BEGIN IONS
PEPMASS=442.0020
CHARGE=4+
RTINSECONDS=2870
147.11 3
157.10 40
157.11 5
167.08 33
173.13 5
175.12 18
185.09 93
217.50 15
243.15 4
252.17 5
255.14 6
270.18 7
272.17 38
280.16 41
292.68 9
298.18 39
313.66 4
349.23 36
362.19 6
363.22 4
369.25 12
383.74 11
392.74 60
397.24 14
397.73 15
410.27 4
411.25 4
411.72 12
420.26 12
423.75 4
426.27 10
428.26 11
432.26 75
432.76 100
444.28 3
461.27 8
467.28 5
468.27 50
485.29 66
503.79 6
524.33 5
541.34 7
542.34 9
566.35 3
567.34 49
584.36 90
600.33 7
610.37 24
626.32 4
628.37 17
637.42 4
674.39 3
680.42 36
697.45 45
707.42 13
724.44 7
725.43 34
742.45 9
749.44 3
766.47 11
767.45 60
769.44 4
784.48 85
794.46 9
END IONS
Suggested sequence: RGQHFPVIAANLGSAVK
Match probability: 90%
Competing matches: none
PTMs: none | Calculated monoisotopic mass: 1763.9795 Da | Mass error: -0.3 ppm | Matched intensity: 6% | Protein match: Trinucleotide repeat-containing gene 6A protein (Tnrc6a, Q3UHK8) | Species: Mus musculus
Annotation:
mz,ion
147.11,y1
461.27,y5
626.32,b5
313.66,b5 2+
362.19,b6 2+
411.72,b7 2+
468.27,b8 2+
503.79,b9 2+

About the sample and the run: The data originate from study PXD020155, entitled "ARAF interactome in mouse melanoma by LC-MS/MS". Sample origin: Mus musculus. Sample details: strain: NRAS-mutated mouse melanoma cells; material: cultured melanoma cells; medium: HAM F-12 with 10% fetal bovine serum; extract: anti-ARAF immunoprecipitation, on-bead tryptic digest. Enzyme used for proteolysis: trypsin. Instrument: Q Exactive HF-X; fragmentation: HCD.